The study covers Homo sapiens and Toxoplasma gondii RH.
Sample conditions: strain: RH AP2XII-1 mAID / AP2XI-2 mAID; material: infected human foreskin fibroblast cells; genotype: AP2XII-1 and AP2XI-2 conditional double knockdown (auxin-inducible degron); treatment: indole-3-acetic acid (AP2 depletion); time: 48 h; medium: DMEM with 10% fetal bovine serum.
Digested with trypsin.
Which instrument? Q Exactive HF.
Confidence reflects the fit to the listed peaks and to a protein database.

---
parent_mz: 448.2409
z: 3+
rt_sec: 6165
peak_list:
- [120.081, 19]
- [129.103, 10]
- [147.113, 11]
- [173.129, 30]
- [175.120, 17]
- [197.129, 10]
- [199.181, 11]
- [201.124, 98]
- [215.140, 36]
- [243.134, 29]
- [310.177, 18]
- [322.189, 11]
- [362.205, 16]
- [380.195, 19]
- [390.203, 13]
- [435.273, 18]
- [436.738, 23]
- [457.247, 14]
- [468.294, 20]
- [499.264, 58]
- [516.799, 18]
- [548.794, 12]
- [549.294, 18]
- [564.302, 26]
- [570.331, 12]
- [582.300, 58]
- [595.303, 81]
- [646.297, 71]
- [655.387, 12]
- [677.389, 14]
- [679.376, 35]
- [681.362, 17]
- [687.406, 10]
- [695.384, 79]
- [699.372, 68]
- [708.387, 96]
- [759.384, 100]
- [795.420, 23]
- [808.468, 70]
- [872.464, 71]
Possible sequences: {"DIELLLM(+15.99)HNTK": "99%"}
Precursor mass error: +3.4 ppm
Bonds covered: 6 of 10
Species: Toxoplasma gondii
Neutral mass: 1341.701 Da
Order not fixed by the main ion series: D1-L4, N9-T10
Ion assignments:
129.103	y1-H2O
147.113	y1
201.124	a2
362.205	y3
380.195	y6²⁺
436.738	y7²⁺
499.264	y4
548.794	y9-H2O²⁺
549.294	y9-NH3²⁺
582.300	y5-CH4SO
646.297	y5
695.384	y6-CH4SO
759.384	y6
808.468	y7-CH4SO
872.464	y7